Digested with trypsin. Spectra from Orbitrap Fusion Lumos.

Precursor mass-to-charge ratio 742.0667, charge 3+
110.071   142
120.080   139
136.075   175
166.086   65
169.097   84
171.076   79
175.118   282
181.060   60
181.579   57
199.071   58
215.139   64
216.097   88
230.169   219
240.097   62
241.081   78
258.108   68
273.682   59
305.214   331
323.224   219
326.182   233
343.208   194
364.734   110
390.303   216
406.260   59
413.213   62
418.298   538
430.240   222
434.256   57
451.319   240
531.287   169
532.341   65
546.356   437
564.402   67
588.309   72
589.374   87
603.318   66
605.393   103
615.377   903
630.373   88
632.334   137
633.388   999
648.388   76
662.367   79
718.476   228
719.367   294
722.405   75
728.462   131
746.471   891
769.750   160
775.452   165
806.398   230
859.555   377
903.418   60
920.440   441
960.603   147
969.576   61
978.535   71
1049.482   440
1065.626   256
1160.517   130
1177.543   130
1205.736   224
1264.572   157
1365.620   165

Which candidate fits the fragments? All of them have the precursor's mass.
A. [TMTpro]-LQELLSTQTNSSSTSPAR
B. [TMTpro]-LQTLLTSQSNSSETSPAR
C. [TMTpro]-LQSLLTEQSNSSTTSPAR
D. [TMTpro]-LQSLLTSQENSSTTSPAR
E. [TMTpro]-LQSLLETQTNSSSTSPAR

D, namely [TMTpro]-LQSLLTSQENSSTTSPAR. Match counts for b and y ions: 6 for A, 6 for B, 16 for C, 18 for D and 10 for E.

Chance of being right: 90%
Ions assigned: 633.388 (b3), 615.377 (b3-H2O), 746.471 (b4), 418.298 (b1), 920.440 (y9), 1049.482 (y10), 546.356 (b2), 859.555 (b5), 305.214 (cleaved tag), 719.367 (y7), 175.118 (y1), 326.182 (y3-NH3), 806.398 (y8), 718.476 (a4), 430.240 (y4), 390.303 (a1), 343.208 (y3), 531.287 (y5), 1365.620 (y13), 1264.572 (y12), 960.603 (b6), 632.334 (y6), 728.462 (b4-H2O), 1160.517 (y11-NH3), 1177.543 (y11), 605.393 (a3), 216.097 (int QS), 169.097 (int PA), 258.108 (int QE), 215.139 (int LT), 413.213 (y4-NH3), 240.097 (int QE-H2O), 903.418 (y9-NH3)